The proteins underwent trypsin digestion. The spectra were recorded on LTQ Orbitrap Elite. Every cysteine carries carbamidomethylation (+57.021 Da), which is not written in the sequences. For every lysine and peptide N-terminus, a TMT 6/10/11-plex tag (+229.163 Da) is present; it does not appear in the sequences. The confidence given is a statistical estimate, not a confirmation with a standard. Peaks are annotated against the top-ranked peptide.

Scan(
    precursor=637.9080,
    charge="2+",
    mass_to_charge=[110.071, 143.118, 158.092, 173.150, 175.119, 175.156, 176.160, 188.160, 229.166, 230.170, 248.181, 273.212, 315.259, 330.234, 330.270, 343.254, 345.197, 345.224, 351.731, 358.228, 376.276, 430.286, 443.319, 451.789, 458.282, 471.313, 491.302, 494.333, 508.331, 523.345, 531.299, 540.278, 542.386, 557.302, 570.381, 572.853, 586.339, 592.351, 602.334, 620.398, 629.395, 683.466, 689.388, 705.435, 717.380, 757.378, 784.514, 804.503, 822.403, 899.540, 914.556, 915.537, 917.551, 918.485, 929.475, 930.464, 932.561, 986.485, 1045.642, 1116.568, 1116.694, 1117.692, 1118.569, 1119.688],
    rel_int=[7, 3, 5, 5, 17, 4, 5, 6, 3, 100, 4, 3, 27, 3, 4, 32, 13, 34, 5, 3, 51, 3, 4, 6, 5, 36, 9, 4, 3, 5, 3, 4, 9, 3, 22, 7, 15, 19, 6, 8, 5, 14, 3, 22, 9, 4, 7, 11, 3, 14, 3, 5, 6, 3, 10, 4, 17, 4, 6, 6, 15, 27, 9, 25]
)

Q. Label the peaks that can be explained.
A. whole tag 230.17, y_1 376.28, b_2 471.31, b_1 343.25, a_1 315.26, y_4 705.44, b_3 570.38, y_3 592.35, y_6 932.56, b_4 683.47, b_6 899.54, y_5 804.50, y_2 491.30, a_3 542.39, b_5 784.51, prec-NH3++ 629.40, y_6-NH3 915.54, a_2 443.32, y_6-H2O 914.56

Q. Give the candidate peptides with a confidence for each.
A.
1. IQVLTDK - 95%

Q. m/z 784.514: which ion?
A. The ion b_5 gives the peak at m/z 784.514; it corresponds to the first 5 residues (IQVLT), charge 1+.

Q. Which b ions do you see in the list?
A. b1, b2, b3, b4, b5 and b6.

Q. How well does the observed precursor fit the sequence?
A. Error +0.2 ppm vs. calculated m/z 637.9078.